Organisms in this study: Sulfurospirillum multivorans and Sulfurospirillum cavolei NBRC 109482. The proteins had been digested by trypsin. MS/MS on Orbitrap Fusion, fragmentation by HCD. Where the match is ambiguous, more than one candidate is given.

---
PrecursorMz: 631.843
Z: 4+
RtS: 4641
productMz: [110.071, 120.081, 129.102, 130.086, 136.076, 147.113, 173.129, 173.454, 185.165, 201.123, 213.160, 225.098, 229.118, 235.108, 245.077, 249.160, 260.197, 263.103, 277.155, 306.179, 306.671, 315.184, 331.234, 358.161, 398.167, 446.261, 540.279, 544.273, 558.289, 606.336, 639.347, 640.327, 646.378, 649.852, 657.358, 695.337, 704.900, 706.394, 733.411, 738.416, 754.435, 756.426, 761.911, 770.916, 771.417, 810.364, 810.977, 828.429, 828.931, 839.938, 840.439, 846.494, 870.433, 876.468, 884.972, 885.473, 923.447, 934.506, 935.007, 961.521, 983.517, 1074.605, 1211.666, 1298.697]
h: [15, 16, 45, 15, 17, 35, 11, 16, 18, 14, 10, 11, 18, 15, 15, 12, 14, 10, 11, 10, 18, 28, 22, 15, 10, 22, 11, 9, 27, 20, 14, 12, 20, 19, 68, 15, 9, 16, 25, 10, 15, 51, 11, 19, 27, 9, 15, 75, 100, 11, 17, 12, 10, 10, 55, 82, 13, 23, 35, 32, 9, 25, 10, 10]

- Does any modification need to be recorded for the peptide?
  Nope.

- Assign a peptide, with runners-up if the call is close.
  IKDNSVVLDELSHLDLSSIDAIK
Assignment confidence: 99%

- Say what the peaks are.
  110.071,immonium H
129.102,y1-18
130.086,y1-17
147.113,y1
173.129,internal LS-28
185.165,internal VL-28
201.123,internal LS
213.160,internal VL
225.098,internal SH
229.118,internal LD
245.077,internal DE
260.197,y2
331.234,y3
358.161,internal LDE
446.261,y4
540.279,b5-18
558.289,b5
606.336,y11^2
639.347,b6-18
640.327,b6-17
646.378,y6
649.852,y12^2
657.358,b6
706.394,y13^2
733.411,y7
738.416,b7-18
756.426,b7
761.911,y14-18^2
770.916,y14^2
771.417,y14^2+i
828.429,y15^2
828.931,y15^2+i
839.938,b15^2
840.439,b15^2+i
846.494,y8
884.972,y16^2
885.473,y16^2+i
934.506,y17^2
935.007,y17^2+i
961.521,y9
983.517,b18^2
1074.605,y10
1211.666,y11
1298.697,y12

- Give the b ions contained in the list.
  b5, b6, b7, b15 and b18.

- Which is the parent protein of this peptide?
  Glutamine--fructose-6-phosphate aminotransferase [isomerizing] (glmS, A0AA86AN94, Sulfurospirillum multivorans), residues 272 to 294.

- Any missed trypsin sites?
  1: after K2.

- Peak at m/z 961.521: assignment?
  m/z 961.521 corresponds to y9, i.e. the last 9 residues (DLSSIDAIK), charge 1+.